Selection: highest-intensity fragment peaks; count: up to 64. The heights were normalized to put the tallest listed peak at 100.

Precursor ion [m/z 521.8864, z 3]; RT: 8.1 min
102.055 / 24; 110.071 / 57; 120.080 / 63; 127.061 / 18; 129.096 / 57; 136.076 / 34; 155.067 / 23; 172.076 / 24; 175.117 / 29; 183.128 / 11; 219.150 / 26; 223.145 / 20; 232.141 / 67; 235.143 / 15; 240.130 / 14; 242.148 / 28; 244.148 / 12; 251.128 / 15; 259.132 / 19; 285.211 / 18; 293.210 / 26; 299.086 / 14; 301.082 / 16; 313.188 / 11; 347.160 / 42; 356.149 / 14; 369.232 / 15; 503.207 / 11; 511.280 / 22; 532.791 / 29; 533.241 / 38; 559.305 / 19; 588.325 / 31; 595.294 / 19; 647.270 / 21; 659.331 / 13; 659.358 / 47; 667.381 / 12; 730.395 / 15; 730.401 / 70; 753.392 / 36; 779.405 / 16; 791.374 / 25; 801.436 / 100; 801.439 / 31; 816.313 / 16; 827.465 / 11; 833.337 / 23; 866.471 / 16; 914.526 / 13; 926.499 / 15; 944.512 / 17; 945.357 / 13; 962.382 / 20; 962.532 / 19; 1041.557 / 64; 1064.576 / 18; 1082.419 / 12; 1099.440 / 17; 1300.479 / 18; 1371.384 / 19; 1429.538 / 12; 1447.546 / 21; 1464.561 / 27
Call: VFW[+31.9898]HEGENGEDGR, very likely, 85%
Modifications: dioxidation on W3; Chemical formula: C66H90N20O25; Precursor error: -0.8 ppm; Share of listed intensity explained: 31%; Backbone bonds with an ion: 8 of 12; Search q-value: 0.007; Residues the ladder does not order: F2-W3, G6-E7, G9-D11
Peak labels: imm. E (102.055); imm. H (110.071); imm. F (120.080); y1 (175.117); a2 (219.150); y2 (232.141); internal FW[+31.9898]H (503.207); y5 (533.241); y6 (647.270); y8-NH3 (816.313); y8 (833.337); y9-NH3 (945.357); y9 (962.382); y10-NH3 (1082.419); y10 (1099.440); y11-NH3 (1300.479); y12-NH3 (1447.546); y12 (1464.561)

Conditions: Peptides were generated by digestion with trypsin.